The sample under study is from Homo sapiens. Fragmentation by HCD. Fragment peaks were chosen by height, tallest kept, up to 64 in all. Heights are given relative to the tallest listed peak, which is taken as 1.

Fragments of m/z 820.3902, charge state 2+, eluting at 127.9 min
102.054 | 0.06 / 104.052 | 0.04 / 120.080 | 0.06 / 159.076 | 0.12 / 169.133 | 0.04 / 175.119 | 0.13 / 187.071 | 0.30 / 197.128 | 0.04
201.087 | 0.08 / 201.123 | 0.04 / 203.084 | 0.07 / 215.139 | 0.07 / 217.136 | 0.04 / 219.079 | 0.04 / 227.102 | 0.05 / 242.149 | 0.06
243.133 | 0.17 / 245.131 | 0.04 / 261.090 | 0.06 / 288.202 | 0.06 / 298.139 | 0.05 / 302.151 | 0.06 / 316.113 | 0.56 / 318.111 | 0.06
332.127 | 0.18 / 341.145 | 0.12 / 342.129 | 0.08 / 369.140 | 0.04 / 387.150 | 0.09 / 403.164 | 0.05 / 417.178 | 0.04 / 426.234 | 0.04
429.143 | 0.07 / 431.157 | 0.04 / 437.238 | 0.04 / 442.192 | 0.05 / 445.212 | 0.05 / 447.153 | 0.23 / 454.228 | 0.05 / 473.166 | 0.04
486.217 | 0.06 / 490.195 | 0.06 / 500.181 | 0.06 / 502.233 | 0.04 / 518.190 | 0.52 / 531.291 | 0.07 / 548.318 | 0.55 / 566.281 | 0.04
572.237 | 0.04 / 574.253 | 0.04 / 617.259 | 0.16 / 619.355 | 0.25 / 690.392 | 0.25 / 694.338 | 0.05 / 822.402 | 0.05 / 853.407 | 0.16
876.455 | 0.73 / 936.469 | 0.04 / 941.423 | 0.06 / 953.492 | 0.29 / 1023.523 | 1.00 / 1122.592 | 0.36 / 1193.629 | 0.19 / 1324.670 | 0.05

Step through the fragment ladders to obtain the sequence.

Precursor (2+) at m/z 820.3902: neutral mass 1638.766 Da.

The y ions, taken from the C-terminus, build up from water plus a proton (19.018):
y1 175.119: +156.101 = R
y2 288.202: +113.083 = L/I
y4 548.318: +260.116 = possibly L/I + M(+15.99), or P + Y
y5 619.355: +71.037 = A
y6 690.392: +71.037 = A
y(n) 876.455: +186.063 = possibly W, or A + D, or E + G
y(n) 1023.523: +147.068 = F
y(n) 1122.592: +99.069 = V
y(n) 1193.629: +71.037 = A
y(n) 1324.670: +131.041 = M
Remainder from the last y ion to MH+: 315.10 = possibly E + W

Stepping through the b ions from the N-terminus, beginning from a proton (1.007):
b(n) 187.071: +186.064 = possibly W, or A + D, or E + G
b(n) 316.113: +129.042 = E
b(n) 447.153: +131.040 = M
b(n) 518.190: +71.037 = A
b(n) 617.259: +99.069 = V

Result: [186.064]EMAVF[186.063]AA[260.116]LR, incomplete where a mass is shown. Read L as L or I.

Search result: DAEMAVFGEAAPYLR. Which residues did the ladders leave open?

186.064: DA, 186.064 by calculation
186.063: GE, 186.064 by calculation
260.116: PY, 260.116 by calculation
Calculated mass 1638.771 Da; observed 1638.766 Da.

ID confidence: high
Fragment assignments:
175.119 → y(1)
288.202 → y(2)
548.318 → y(4)
619.355 → y(5)
690.392 → y(6)
876.455 → y(8)
1023.523 → y(9)
1122.592 → y(10)
1193.629 → y(11)
1324.670 → y(12)
187.071 → b(2)
316.113 → b(3)
447.153 → b(4)
518.190 → b(5)
617.259 → b(6)
531.291 → y(4)-NH3
429.143 → b(4)-H2O
500.181 → b(5)-H2O
159.076 → a(2)
490.195 → a(5)
201.087 → AE internal
203.084 → MA internal
261.090 → EM internal
302.151 → MAV internal
332.127 → AEM internal
403.164 → AEMA internal
102.054 → immonium E
104.052 → immonium M
120.080 → immonium F